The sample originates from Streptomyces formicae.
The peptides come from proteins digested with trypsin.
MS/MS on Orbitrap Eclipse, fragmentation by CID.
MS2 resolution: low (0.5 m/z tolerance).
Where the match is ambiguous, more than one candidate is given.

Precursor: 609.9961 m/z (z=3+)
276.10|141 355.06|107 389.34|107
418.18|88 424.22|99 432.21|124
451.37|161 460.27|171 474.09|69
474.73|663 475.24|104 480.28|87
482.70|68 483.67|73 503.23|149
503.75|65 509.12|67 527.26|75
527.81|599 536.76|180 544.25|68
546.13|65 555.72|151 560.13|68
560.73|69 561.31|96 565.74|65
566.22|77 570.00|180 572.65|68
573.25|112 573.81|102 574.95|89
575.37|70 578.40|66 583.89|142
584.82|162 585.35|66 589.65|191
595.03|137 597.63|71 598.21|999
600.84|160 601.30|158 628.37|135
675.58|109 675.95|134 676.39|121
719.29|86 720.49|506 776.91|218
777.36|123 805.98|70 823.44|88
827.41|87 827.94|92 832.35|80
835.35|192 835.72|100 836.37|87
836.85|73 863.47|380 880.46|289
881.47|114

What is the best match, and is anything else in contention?
[TMTpro]-DASAADIGYSLALTR
Conf.: 99%

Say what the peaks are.
474.73 b7++; 720.49 b12++; 863.47 y8-NH3; 880.46 y8; 776.91 b13++; 835.35 b6; 460.27 y4; 584.82 b9++; 503.23 b8++; 276.10 y2; 628.37 b10++; 675.95 b11-H2O++; 881.47 y8 iso1; 573.25 y5; 389.34 y3; 823.44 y7; 827.41 b14++; 578.40 b3

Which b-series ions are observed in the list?
b3, b6, b7, b8, b9, b10, b12, b13 and b14.

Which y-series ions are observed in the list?
y2, y3, y4, y5, y7 and y8.

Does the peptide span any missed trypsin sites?
No site was missed.